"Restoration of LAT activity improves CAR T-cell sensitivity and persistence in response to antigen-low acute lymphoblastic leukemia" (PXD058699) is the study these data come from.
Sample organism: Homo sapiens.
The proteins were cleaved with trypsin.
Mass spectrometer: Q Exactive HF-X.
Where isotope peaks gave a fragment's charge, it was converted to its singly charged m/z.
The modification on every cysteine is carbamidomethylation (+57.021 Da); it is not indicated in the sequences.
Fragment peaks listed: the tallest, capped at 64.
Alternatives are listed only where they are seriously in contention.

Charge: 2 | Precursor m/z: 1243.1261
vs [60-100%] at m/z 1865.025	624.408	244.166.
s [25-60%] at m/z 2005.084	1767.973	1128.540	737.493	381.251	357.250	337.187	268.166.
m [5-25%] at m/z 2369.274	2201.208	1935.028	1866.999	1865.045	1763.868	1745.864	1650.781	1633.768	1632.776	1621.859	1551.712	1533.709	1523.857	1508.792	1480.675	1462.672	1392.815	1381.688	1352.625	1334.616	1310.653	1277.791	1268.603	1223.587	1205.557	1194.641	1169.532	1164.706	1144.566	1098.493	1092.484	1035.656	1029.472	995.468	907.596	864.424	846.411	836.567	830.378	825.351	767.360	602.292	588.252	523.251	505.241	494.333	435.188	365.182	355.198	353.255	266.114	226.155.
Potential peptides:
1. EGPVAS(+79.97)PPFMDLEQAVLPAVIPK (secure)
Formula: C111H178N25O35PS; Calculated monoisotopic mass: 2484.2376 Da; Precursor mass error: +0.0 ppm; Bond coverage: 13 of 22; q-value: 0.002; Species: Homo sapiens; Neutral mass: 2484.238 Da; Stretches of unproven order: E1-S6, P8-F9, P18-V20, P22-K23
Annotation: y2-H2O 226.16, y2 244.17, b3-H2O 266.11, internal PVA 268.17, y3 357.25, b4-H2O 365.18, internal AVLP 381.25, b6-H3PO4 523.25, internal PPFMD 588.25, y6 624.41, y7 737.49, y8 836.57, b9-H3PO4 864.42, y9 907.60, b10-H3PO4 995.47, y10 1035.66, y11 1164.71, b12-H3PO4 1223.59, y12 1277.79, b13-H3PO4 1352.63, y13 1392.82, b14-H3PO4 1480.68, y14 1523.86, b15-H3PO4 1551.71, b16-H3PO4 1650.78, b17-H3PO4 1763.87, y16 1767.97, y17 1865.03, y19-H3PO4 2005.08, y21-H3PO4 2201.21